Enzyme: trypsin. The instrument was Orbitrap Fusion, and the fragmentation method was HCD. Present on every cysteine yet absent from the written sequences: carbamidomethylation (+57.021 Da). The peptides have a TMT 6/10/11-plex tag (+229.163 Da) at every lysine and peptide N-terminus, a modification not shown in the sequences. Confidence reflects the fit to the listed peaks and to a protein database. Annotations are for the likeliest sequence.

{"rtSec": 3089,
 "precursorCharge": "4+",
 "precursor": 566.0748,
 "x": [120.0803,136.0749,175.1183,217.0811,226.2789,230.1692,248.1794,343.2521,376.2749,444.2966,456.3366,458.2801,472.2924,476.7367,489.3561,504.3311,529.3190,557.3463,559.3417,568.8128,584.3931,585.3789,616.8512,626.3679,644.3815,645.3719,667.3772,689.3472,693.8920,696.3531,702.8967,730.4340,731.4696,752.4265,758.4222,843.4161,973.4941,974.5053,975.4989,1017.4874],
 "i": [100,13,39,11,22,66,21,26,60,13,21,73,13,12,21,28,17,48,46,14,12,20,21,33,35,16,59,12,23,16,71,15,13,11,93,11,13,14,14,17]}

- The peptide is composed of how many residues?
  16 residues.

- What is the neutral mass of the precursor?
  Neutral mass = 4 × (m/z − 1.00728) = 2260.270 Da.

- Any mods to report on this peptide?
  No, none to report.

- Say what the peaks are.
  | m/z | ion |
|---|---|
| 217.0811 | internal-TD |
| 230.1692 | whole tag |
| 343.2521 | b1 |
| 376.2749 | y1 |
| 444.2966 | y5^2+ |
| 458.2801 | b2 |
| 489.3561 | y2 |
| 557.3463 | b3 |
| 559.3417 | y7^2+ |
| 616.8512 | y8^2+ |
| 626.3679 | b4-18 |
| 644.3815 | b4 |
| 667.3772 | y9^2+ |
| 693.8920 | y10-18^2+ |
| 702.8967 | y10^2+ |
| 752.4265 | y11^2+ |
| 758.4222 | b5 |

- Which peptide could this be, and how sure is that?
  1. LDVSNVATDTERLELK: 0.99

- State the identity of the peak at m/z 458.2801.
  It is b2 at m/z 458.2801: the first 2 residues (LD), charge 1+.